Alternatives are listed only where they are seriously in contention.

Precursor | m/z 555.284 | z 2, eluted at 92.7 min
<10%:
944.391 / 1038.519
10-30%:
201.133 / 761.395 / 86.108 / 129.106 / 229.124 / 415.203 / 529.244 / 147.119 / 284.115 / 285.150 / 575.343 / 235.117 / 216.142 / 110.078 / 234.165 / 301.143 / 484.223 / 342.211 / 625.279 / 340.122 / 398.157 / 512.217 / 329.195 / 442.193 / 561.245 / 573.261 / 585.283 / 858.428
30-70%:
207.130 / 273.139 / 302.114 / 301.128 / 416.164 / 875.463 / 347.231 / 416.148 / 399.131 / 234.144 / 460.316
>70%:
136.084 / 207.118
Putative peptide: AYNWDLLSK (prob. 99%)
PTMs: none; Elemental formula: C52H76N12O15; Theoretical neutral mass: 1108.5553 Da; Share of listed intensity explained: 36%; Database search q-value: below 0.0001; Order taken from the database: N3-W4
Labelled peaks:
- y1, 147.12
- y2, 234.14
- y3, 347.23
- y4, 460.32
- y5, 575.34
- y7, 875.46
- y8, 1038.52
- y2-H2O, 216.14
- b7-H2O, 858.43
- a2, 207.12
- int(WDL), 415.20
- int(NWD), 416.16
- int(NWDL), 529.24

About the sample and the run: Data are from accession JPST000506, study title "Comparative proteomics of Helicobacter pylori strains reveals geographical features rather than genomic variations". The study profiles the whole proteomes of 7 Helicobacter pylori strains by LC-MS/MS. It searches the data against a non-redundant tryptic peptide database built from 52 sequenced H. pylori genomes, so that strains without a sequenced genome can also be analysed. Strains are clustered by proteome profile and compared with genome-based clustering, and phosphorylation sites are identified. Conditions of this sample: organism: Helicobacter pylori. The peptides come from proteins digested with trypsin.